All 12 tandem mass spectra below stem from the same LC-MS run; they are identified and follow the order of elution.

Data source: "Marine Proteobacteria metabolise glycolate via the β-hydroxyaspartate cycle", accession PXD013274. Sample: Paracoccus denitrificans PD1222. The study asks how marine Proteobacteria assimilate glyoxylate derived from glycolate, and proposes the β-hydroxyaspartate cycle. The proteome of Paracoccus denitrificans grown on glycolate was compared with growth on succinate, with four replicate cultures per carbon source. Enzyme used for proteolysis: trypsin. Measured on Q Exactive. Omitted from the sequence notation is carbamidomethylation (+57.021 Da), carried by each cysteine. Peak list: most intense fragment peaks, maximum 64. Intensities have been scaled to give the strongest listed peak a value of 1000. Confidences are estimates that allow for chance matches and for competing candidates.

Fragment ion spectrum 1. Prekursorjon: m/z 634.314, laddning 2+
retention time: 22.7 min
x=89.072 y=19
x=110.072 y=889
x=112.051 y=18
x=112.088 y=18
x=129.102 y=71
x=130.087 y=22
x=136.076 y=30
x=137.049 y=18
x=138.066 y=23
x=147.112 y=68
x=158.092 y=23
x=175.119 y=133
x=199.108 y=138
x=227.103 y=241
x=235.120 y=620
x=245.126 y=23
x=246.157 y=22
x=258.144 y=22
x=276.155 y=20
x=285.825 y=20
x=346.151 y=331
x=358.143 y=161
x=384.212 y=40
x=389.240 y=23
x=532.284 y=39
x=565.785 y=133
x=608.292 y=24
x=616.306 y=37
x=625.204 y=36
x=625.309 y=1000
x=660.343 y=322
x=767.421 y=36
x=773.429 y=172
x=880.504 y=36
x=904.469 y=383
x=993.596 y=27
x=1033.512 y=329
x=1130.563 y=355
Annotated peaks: 175.119 y1 +R | 532.284 y5 | 660.343 y7 +GA | 773.429 y8 +L | 904.469 y9 +M | 1033.512 y10 +E | 1130.563 y11 +P | 565.785 y11++ | 235.120 b2 +HP | 608.292 b5 +EML | 158.092 y1-NH3 | 245.126 y2-NH3 | 346.151 b3-H2O | 625.309 precursor-H2O++ | 199.108 PE-CO internal | 227.103 PE internal | 358.143 PEM internal | 110.072 immonium H | 112.088 immonium R-NH3
Peptide call: HPEMLGAGNVSR
Certainty: almost certain, 99%
Not ruled out: none in contention

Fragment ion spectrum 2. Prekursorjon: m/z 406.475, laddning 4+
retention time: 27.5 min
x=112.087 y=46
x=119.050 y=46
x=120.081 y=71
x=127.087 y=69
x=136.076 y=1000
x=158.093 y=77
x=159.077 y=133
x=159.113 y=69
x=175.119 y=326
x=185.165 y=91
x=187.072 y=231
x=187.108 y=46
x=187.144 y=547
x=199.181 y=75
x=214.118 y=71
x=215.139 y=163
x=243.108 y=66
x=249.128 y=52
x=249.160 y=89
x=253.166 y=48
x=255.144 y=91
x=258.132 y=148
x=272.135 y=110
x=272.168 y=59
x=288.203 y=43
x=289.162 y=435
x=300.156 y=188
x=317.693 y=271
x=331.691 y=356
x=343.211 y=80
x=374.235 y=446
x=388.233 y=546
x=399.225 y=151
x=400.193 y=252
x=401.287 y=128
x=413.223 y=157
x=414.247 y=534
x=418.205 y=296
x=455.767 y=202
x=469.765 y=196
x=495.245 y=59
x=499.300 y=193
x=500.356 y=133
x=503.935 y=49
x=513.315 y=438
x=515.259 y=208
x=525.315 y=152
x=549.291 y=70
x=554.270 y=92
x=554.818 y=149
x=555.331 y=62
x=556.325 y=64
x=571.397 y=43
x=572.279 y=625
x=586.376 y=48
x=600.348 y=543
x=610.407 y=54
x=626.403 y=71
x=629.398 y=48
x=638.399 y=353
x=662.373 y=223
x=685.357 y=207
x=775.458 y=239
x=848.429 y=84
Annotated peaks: 175.119 y1 +R | 289.162 y2 +N | 418.205 y3 +E | 515.259 y4 +P | 258.132 y4++ | 572.279 y5 +G | 685.357 y6 +I | 848.429 y7 +Y | 503.935 y13+++ | 638.399 b6 | 775.458 b7 +H | 388.233 b7++ | 469.765 b8++ +Y | 554.818 b10++ +IG | 158.093 y1-NH3 | 272.135 y2-NH3 | 400.193 y3-H2O | 249.128 y4-H2O++ | 554.270 y5-H2O | 199.181 a2 | 610.407 a6 | 159.077 SA internal | 112.087 immonium R-NH3 | 136.076 immonium Y
Peptide call: IIRPSAHYIGPENR
Certainty: almost certain, 99%
Not ruled out: none in contention
Apparently also in the isolation window: DALVAAPR/2 at m/z 406.74, with 187.072 b2 | 300.156 b3 | 343.211 y3 | 399.225 b4 | 414.247 y4 | 513.315 y5 | 626.403 y6

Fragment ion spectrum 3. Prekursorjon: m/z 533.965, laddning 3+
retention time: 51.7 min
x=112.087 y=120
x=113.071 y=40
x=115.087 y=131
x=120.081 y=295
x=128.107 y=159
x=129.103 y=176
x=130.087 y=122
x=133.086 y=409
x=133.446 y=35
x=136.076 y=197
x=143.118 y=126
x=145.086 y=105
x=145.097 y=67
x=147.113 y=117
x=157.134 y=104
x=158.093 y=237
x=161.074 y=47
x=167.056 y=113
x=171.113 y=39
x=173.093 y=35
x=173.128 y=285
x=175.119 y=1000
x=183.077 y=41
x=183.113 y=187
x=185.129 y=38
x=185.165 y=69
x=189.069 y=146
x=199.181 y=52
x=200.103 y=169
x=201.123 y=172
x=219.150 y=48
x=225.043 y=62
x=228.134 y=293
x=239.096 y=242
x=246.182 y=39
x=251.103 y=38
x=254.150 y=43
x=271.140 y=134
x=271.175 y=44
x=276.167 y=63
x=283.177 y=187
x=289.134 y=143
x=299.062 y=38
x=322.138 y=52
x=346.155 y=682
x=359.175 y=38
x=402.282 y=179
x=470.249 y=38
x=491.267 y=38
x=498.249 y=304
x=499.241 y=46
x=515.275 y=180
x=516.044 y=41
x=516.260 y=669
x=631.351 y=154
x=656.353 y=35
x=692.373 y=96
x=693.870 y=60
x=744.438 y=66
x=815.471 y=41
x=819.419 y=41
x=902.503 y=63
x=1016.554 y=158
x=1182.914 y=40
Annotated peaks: 147.113 y1 +K | 402.282 y3 +VR | 631.351 y5 +ND | 744.438 y6 +I | 815.471 y7 +A | 902.503 y8 +S | 1016.554 y9 +N | 201.123 b2 +VT | 129.103 y1-H2O | 130.087 y1-NH3 | 656.353 y12-NH3++ | 183.113 b2-H2O | 254.150 b3-H2O | 173.128 a2 | 112.087 immonium R-NH3
Peptide call: VTAQALNSAINDVRK
Certainty: almost certain, 99%
Not ruled out: none in contention

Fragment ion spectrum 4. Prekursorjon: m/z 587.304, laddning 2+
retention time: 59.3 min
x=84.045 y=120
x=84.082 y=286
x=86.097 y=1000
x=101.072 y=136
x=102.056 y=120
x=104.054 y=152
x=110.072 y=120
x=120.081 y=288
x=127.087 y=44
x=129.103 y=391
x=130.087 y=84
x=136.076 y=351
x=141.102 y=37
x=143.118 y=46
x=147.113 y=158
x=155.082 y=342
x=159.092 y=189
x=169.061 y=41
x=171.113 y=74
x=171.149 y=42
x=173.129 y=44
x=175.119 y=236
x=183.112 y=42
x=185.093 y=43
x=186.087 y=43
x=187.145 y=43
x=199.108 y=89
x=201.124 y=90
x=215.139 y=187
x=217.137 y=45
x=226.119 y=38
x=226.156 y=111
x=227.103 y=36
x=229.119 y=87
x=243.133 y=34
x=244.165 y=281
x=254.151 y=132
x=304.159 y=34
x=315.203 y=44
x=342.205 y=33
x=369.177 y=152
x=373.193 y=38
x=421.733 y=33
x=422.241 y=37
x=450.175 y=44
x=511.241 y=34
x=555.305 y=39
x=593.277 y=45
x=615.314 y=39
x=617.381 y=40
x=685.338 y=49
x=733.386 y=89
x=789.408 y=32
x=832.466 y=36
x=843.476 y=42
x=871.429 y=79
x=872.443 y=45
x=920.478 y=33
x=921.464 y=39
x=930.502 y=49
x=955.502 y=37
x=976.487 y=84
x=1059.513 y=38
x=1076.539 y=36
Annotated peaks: 147.113 y1 +K | 244.165 y2 +P | 315.203 y3 +A | 593.277 y5 +M(ox)M | 1076.539 y10 | 155.082 b2 +PG | 254.151 b3 +V | 369.177 b4 +D | 129.103 y1-H2O | 130.087 y1-NH3 | 1059.513 y10-NH3 | 127.087 a2 | 226.156 a3 | 555.305 precursor-CH4SO++ | 84.082 immonium K-NH3 | 86.097 immonium L/I | 104.054 immonium M
Peptide call: PGVDVIM(ox)MAPK
Certainty: highly likely, 90%
Not ruled out: none in contention

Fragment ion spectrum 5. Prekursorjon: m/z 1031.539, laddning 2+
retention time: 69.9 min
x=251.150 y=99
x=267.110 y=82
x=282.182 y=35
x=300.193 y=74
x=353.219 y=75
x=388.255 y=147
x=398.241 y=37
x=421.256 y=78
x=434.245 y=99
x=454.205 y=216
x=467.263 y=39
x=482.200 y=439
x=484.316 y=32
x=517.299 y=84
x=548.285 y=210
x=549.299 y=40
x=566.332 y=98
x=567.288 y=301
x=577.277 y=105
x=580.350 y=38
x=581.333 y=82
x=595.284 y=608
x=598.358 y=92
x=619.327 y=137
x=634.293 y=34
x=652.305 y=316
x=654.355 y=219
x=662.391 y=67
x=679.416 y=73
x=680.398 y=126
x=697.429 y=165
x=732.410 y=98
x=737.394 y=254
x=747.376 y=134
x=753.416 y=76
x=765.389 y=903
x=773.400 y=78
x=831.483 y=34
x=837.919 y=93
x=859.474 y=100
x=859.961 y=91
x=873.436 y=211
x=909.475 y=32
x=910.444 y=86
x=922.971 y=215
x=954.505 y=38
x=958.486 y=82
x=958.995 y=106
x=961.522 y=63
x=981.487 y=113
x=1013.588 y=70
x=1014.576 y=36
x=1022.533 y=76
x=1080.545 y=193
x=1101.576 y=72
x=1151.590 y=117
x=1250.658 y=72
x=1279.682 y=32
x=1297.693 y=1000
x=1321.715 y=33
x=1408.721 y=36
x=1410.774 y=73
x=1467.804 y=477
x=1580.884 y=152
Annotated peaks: 388.255 y4 | 517.299 y5 +E | 654.355 y6 +H | 753.416 y7 +V | 954.505 y9 +NS | 1101.576 y10 +F | 1297.693 y12 +PV | 1410.774 y13 +L | 1467.804 y14 +G | 1580.884 y15 +L | 859.474 y16++ +H | 482.200 b5 | 595.284 b6 +L | 652.305 b7 +G | 765.389 b8 +L | 961.522 b10 +PV | 1408.721 b14 | 773.400 b15++ +H | 837.919 b16++ +E | 873.436 b17++ +A | 922.971 b18++ +V | 958.486 b19++ +A | 300.193 y3-NH3 | 1279.682 y12-H2O | 577.277 b6-H2O | 634.293 b7-H2O | 747.376 b8-H2O | 454.205 a5 | 567.288 a6 | 737.394 a8 | 1022.533 precursor-H2O++ | 251.150 HL internal | 267.110 EH internal | 421.256 HLGL internal | 958.995 b19++ 13C
Peptide call: GGTEHLGLPVFNSVHEAVAK
Certainty: almost certain, 99%
Not ruled out: none in contention

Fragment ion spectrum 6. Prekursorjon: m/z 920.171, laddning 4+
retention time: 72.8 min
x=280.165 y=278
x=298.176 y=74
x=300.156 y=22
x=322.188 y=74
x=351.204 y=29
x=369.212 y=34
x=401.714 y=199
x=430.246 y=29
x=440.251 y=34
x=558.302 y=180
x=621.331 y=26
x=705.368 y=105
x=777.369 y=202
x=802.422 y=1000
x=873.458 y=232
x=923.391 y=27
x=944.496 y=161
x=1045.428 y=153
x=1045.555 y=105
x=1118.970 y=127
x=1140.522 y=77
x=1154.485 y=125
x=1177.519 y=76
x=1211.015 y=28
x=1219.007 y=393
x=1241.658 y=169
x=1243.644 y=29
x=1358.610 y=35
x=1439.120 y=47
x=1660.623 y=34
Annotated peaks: 430.246 y4 | 558.302 y6 +GA | 705.368 y7 +F | 802.422 y8 +P | 401.714 y8++ | 873.458 y9 +A | 944.496 y10 +A | 1045.555 y11 +T | 1241.658 y13 +PV | 621.331 y13++ | 777.369 b7 | 923.391 b17++ | 1045.428 b19++ +ED | 1118.970 b20++ +F | 1154.485 b21++ +A | 1219.007 b22++ +E | 1358.610 b25-H2O++ | 280.165 PLS-H2O internal | 298.176 PLS internal | 369.212 PLSA internal | 440.251 PVTAA internal
Peptide call: AAPDRHEPPLSADEDEDEDFAEPVTAAPFGAGTPR
Certainty: highly likely, 90%
Not ruled out: none in contention

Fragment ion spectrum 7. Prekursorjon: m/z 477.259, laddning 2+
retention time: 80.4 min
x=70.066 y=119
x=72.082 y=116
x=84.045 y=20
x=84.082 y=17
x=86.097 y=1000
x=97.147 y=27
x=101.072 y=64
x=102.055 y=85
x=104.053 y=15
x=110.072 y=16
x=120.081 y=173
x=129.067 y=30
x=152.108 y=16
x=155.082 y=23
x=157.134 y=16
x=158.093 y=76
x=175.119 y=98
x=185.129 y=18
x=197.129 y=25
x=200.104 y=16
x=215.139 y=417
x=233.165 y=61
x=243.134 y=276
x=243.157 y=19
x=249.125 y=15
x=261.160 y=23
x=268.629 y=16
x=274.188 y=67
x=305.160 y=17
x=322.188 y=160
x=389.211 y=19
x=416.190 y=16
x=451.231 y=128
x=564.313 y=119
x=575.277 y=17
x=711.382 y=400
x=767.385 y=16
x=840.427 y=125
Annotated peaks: 175.119 y1 +R | 322.188 y2 +F | 451.231 y3 +E | 564.313 y4 +I | 711.382 y5 +F | 840.427 y6 +E | 243.134 b2 +LE | 158.093 y1-NH3 | 305.160 y2-NH3 | 215.139 a2 | 233.165 FI-CO internal | 261.160 FI internal | 84.045 immonium E-H2O | 86.097 immonium L/I | 102.055 immonium E | 120.081 immonium F
Peptide call: LEFIEFR
Certainty: almost certain, 99%
Not ruled out: none in contention

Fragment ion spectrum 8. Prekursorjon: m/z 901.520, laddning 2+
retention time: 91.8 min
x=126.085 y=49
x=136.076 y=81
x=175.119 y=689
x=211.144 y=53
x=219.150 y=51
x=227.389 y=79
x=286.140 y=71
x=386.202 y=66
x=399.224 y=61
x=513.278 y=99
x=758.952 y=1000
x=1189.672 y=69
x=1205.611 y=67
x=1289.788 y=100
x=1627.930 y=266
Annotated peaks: 175.119 y1 +R | 758.952 y14++ | 286.140 b3 +LGD | 513.278 b5 +AR | 1189.672 b12 | 1627.930 b16 | 386.202 y3-NH3 | 211.144 LP internal
Peptide call: LGDARPGPQALLPILDR
Certainty: highly likely, 90%
Not ruled out: none in contention

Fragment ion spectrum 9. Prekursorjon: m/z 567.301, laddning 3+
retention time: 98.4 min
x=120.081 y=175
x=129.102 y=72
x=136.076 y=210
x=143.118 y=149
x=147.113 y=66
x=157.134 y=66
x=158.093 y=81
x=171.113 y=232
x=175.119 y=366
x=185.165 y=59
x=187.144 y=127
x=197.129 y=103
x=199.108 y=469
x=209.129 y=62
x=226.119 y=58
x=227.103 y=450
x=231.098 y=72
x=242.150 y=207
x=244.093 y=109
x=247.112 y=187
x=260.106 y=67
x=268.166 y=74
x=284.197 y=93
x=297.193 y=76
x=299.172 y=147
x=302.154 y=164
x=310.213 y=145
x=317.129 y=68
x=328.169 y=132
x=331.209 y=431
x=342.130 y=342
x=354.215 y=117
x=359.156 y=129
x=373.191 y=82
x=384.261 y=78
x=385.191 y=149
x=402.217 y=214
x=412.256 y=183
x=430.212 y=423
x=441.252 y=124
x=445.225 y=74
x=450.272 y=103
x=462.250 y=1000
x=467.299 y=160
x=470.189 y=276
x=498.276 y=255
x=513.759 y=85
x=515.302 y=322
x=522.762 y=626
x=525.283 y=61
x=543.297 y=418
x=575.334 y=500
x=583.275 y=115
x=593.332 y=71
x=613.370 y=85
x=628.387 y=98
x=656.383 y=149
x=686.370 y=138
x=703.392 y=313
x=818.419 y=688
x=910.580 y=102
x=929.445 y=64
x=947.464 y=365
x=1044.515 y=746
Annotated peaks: 175.119 y1 +R | 331.209 y3 +GV | 462.250 y4 +M | 575.334 y5 +I | 703.392 y6 +Q | 818.419 y7 +D | 947.464 y8 +E | 1044.515 y9 +P | 522.762 y9++ | 171.113 b2 +LG | 242.150 b3 +A | 373.191 b4 +M | 430.212 b5 +G | 543.297 b6 +L | 656.383 b7 +I | 158.093 y1-NH3 | 445.225 y4-NH3 | 686.370 y6-NH3 | 929.445 y8-H2O | 513.759 y9-H2O++ | 525.283 b6-H2O | 143.118 a2 | 402.217 a5 | 515.302 a6 | 628.387 a7 | 199.108 PE-CO internal | 227.103 PE internal | 244.093 DQ internal | 260.106 GAM internal | 284.197 GLI internal | 302.154 MGL internal | 317.129 GAMG internal | 342.130 PED internal | 470.189 PEDQ internal | 583.275 PEDQI internal
Peptide call: LGAMGLIPEDQIMGVR
Certainty: almost certain, 99%
Not ruled out: none in contention

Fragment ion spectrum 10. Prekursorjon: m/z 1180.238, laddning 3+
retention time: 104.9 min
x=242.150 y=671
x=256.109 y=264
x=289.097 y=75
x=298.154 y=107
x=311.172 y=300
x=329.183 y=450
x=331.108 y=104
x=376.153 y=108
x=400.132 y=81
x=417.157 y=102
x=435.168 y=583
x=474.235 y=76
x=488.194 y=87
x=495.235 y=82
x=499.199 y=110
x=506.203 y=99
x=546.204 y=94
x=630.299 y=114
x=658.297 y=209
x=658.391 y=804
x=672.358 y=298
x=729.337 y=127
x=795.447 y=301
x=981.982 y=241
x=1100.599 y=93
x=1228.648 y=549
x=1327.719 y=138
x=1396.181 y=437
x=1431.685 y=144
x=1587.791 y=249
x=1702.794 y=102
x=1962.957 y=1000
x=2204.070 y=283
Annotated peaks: 658.391 y6 | 795.447 y7 +H | 1100.599 y10 +GTF | 1228.648 y12 +GA | 1327.719 y13 +V | 1587.791 y15 +ME | 1702.794 y16 +D | 1962.957 y18 +PY | 981.982 y18++ | 2204.070 y20 +LQ | 242.150 b2 +LQ | 329.183 b3 +S | 311.172 b3-H2O | 474.235 b4-H2O | 1431.685 b13-NH3 | 289.097 GCA internal | 376.153 PYD internal | 417.157 AQGC internal
Peptide call: LQSYWAAQGCAVLQPYDMEVGAGTFHPATTLR
Certainty: highly likely, 90%
Not ruled out: none in contention

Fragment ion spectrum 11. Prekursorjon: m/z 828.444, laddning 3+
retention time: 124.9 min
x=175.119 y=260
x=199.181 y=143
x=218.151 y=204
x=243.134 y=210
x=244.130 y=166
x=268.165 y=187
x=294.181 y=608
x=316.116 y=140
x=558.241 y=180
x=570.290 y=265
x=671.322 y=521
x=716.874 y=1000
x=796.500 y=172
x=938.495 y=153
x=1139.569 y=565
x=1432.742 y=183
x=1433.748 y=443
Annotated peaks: 218.151 y2 +AK | 1139.569 y11 | 570.290 y11++ | 1432.742 y14 +PPV | 716.874 y14++ | 243.134 b2 +IE | 558.241 b5 +ADE | 671.322 b6 +I | 268.165 PAV internal | 294.181 VPP internal | 316.116 EAD internal
Peptide call: IEADEIIPAVPPVPGTDLGAYFAK
Certainty: highly likely, 90%
Not ruled out: none in contention

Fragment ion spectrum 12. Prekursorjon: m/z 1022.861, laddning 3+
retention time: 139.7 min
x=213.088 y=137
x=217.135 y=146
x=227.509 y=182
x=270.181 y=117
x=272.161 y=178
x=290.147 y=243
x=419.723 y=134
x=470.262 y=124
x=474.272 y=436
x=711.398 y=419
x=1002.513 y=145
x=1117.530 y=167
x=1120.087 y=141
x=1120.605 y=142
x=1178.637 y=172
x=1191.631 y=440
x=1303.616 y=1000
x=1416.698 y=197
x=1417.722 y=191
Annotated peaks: 290.147 y2 +DR | 474.272 y4 +AI | 1002.513 y9 | 1117.530 y10 +D | 1303.616 y12 +GE | 1416.698 y13 +I | 270.181 b3 +GVL | 470.262 b5 +EA | 711.398 b8 +VAA
Peptide call: GVLEAVAAVNGEIAENLIGEDATEQVAIDR
Certainty: highly likely, 90%
Not ruled out: none in contention